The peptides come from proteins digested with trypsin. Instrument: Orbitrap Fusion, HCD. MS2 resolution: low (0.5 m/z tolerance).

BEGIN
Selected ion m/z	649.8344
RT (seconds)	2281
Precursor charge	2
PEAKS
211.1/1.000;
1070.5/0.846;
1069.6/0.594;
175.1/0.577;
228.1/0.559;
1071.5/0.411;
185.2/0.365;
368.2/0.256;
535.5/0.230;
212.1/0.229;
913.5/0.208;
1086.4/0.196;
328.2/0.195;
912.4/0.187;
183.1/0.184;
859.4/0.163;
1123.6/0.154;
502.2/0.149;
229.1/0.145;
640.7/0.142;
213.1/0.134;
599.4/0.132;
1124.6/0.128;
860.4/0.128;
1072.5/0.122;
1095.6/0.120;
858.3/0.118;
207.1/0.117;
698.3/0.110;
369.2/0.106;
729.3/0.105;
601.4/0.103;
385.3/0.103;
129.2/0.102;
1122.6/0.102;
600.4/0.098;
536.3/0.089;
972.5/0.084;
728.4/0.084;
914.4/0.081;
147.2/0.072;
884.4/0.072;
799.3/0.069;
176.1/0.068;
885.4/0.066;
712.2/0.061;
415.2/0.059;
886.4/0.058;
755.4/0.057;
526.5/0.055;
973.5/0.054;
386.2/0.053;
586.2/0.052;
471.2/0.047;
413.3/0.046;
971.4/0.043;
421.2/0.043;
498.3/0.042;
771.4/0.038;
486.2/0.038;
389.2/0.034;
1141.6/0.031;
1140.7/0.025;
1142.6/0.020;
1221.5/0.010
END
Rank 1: LVDIEQVSSTHA
Estimated probability: 99%
Runners-up: none close
Chemical formula: C55H91N15O21 | Mass error: +2.2 ppm | Bond coverage: 7 of 11 | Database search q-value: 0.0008
Annotation:
185.2	a2
213.1	b2
328.2	y3 or b3
413.3	a4
415.2	y4
486.2	y9(2+)
502.2	y5
601.4	y6
640.7	precursor-H2O(2+)
698.3	b6
712.2	y7-NH3
729.3	y7
858.3	y8
884.4	b8
1086.4	y10